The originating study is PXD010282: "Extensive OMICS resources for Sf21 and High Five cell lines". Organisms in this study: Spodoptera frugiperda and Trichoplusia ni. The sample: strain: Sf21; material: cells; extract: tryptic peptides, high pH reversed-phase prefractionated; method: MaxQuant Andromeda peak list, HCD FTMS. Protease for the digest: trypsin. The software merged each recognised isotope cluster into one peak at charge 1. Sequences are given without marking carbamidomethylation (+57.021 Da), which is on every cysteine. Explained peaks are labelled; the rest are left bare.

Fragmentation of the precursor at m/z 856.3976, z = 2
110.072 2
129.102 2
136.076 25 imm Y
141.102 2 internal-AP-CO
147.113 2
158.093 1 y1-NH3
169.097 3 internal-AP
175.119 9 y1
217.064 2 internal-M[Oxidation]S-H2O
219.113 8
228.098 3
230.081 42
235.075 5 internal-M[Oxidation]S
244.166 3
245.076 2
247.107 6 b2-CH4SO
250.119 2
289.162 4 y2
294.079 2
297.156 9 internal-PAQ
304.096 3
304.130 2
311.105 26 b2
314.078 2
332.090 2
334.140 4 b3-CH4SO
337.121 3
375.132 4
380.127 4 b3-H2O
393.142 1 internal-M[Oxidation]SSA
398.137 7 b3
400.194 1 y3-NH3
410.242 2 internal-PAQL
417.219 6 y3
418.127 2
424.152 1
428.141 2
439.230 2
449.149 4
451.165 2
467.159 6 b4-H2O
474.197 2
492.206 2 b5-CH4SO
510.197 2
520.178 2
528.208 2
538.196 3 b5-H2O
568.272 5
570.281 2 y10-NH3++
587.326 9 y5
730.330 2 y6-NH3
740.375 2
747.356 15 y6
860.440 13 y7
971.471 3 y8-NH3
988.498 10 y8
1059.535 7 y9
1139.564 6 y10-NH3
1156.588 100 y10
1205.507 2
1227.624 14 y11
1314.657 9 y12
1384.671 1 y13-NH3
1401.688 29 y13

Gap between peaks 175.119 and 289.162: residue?
For a gap of 114.043, the match is asparagine (N), with residue mass 114.043.

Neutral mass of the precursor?
1710.781 Da; that is (m/z − 1.00728) times 2.

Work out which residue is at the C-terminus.
R (arginine).

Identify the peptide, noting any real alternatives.
YM[Oxidation]SSAPAQLCGLQNR 99%

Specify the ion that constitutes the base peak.
At m/z 1156.588: y10, corresponding to the last 10 residues (PAQLCGLQNR), charge 1+.